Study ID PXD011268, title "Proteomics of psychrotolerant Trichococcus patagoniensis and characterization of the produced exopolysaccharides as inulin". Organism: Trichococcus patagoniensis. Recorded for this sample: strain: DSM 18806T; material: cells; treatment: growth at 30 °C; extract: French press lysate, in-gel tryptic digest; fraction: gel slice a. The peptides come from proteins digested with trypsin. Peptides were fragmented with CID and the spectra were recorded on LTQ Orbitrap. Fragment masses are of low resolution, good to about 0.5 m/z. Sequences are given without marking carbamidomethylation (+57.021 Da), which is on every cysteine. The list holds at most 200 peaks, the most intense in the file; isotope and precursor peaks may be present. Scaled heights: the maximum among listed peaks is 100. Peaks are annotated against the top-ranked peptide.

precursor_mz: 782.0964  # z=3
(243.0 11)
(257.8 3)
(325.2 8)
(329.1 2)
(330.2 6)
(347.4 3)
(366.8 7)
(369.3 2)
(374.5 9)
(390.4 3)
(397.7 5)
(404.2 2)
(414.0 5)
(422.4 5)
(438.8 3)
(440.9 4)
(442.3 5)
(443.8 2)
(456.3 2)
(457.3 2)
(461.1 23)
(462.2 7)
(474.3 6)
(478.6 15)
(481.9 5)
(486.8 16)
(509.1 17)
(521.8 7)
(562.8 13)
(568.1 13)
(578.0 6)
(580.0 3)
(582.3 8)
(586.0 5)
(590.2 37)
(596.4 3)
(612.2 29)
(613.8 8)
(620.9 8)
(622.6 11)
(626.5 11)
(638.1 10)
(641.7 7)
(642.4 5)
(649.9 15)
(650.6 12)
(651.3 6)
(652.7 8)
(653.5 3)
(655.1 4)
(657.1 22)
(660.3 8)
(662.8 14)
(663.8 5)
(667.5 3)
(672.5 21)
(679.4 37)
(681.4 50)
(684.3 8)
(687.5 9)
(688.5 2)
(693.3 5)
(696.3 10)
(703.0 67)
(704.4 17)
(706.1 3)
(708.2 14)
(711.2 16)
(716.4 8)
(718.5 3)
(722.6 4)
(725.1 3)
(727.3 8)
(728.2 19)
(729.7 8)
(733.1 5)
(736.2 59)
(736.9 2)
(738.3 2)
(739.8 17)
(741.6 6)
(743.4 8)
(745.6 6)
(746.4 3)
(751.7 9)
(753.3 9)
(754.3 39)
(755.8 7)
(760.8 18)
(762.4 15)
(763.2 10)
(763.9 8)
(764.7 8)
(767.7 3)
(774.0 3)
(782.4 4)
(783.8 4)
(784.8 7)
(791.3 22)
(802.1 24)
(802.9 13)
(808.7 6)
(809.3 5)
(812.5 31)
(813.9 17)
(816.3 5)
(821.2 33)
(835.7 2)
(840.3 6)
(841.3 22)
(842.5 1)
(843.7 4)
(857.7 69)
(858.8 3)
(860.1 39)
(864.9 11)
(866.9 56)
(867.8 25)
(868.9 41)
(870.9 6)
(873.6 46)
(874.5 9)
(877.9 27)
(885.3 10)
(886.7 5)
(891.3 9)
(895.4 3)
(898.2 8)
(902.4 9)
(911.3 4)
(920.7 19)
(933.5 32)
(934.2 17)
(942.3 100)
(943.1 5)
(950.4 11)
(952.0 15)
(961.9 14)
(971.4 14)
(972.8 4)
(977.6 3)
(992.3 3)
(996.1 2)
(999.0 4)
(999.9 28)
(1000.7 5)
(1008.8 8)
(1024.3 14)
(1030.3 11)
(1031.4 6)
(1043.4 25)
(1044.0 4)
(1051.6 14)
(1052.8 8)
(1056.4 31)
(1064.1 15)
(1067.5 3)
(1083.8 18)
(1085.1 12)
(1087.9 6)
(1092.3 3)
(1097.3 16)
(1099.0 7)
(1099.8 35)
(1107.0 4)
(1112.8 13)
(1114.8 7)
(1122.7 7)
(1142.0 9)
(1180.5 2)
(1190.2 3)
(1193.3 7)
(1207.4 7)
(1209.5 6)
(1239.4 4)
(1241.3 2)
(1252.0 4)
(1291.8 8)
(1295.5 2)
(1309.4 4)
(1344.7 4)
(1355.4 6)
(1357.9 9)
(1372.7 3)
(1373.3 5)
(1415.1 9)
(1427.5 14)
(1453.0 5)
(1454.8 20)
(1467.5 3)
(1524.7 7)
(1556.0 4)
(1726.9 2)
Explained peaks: 404.2 y4, 461.1 y5 +G, 590.2 y6 +E, 703.0 y7 +L, 802.1 y8 +V, 873.6 y9 +A, 486.8 y10++ +V, 1043.4 y11 +A, 809.3 y17++, 866.9 y18++ +D, 952.0 y20++ +GI, 442.3 b4, 612.2 b6 +GI, 727.3 b7 +D, 840.3 b8 +L, 1372.7 b14, 736.2 b15++ +V, 821.2 b17++ +AV, 877.9 b18++ +L, 942.3 b19++ +E, 971.4 b20++ +G, 1064.1 b22++ +GE, 1099.8 b23++ +A, 868.9 b18-H2O++, 933.5 b19-H2O++, 961.9 b20-H2O++, 753.3 y16++ or y23+++, 812.5 b17-H2O++ or a8, 462.2 y5 iso1, 874.5 y9 iso1
Matches:
1. SKIIGIDLGTTN(deam)SAVAVLEGGEAK	outside chance